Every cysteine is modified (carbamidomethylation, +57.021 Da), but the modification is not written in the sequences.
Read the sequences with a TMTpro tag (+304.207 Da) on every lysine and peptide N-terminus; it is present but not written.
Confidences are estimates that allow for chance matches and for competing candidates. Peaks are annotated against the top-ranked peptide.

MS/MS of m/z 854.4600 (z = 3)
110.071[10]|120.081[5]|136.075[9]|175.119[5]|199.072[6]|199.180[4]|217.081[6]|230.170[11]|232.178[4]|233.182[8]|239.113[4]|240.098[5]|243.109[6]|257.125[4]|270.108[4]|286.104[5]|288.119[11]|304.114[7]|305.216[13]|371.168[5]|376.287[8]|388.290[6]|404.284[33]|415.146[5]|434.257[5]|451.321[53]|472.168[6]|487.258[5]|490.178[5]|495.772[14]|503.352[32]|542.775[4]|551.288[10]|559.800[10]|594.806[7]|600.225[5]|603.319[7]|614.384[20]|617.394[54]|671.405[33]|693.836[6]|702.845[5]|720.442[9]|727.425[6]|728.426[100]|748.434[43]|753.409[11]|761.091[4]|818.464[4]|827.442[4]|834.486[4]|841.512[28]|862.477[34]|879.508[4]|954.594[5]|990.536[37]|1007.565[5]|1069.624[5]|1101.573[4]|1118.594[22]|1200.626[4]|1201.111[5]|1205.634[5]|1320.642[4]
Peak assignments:
136.075,immonium Y
199.072,int(DT-H2O)
217.081,int(DT)
243.109,int(NQ)
257.125,int(QQ)
270.108,int(DTA-H2O)
286.104,int(SDT-H2O)
288.119,int(DTA)
304.114,int(SDT)
305.216,tag ion
371.168,int(NQQ)
376.287,a1
404.284,b1
451.321,y1
503.352,b2
614.384,y2
617.394,b3
671.405,y3
720.442,a4
728.426,y4
748.434,b4
834.486,a5
841.512,y5
862.477,b5
954.594,y6
990.536,b6
1069.624,y7
1101.573,b7-NH3
1118.594,b7
1205.634,b8
1320.642,b9
Likeliest peptide: VVNMNQQSDTADLLGGYK 0.99
Calculated monoisotopic mass: 2560.3452 Da
Error: +5.0 ppm
Share of listed intensity explained: 75%
Cleavages seen: 16 of 17
Order not shown by the fragments: T10-A11

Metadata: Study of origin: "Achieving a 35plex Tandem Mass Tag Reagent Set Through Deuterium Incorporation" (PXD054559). The analysed material came from Homo sapiens. Recorded for this sample: material: cells. The digesting enzyme was trypsin. Fragmentation type: HCD.